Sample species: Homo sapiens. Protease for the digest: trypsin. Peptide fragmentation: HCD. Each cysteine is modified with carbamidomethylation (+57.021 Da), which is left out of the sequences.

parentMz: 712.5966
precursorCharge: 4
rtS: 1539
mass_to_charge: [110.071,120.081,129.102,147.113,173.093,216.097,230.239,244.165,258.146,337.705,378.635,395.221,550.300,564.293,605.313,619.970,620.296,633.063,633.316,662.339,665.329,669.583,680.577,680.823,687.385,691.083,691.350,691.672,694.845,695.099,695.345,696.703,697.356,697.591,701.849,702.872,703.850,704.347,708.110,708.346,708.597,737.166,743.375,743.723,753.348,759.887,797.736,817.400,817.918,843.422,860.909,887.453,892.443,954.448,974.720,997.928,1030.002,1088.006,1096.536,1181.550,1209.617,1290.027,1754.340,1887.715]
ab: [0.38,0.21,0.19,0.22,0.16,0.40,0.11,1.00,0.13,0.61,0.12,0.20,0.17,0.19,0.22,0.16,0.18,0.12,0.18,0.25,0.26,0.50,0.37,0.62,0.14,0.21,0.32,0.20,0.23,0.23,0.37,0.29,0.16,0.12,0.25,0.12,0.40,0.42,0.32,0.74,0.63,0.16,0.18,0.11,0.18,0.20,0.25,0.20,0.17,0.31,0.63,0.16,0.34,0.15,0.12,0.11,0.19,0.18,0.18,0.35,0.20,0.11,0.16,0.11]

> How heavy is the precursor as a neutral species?
2846.357 Da, where the mass equals 4 times (m/z − 1.00728).

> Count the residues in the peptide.
The peptide is 25 residues long.

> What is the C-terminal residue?
Residue: lysine (K).

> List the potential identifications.
ATFHYRTLHSDDEGTVLDDSRARGK
Posterior probability: 0.99

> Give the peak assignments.
y(1) 147.113, y(6) 2+ 337.705, y(7) 2+ 395.221, y(14) 2+ 759.887, y(15) 2+ 817.400, y(16) 2+ 860.909, y(17) 3+ 619.970, y(19) 3+ 691.350, y(20) 3+ 743.375, y(21) 3+ 797.736, y(22) 3+ 843.422, y(23) 3+ 892.443, y(23) 4+ 669.583, y(24) 4+ 694.845, b(2) 173.093, b(5) 620.296, b(9) 2+ 564.293, b(11) 2+ 665.329, b(18) 2+ 1030.002, y(1)-H2O 129.102, y(8)-NH3 887.453, y(10)-NH3 2+ 550.300, p-H2O 4+ 708.110, p-NH3 4+ 708.346, internal GTV 258.146, Imm-H 110.071, Imm-F 120.081, y(24) 4+ iso1 695.099, y(24) 4+ iso2 695.345, p-NH3 4+ iso1 708.597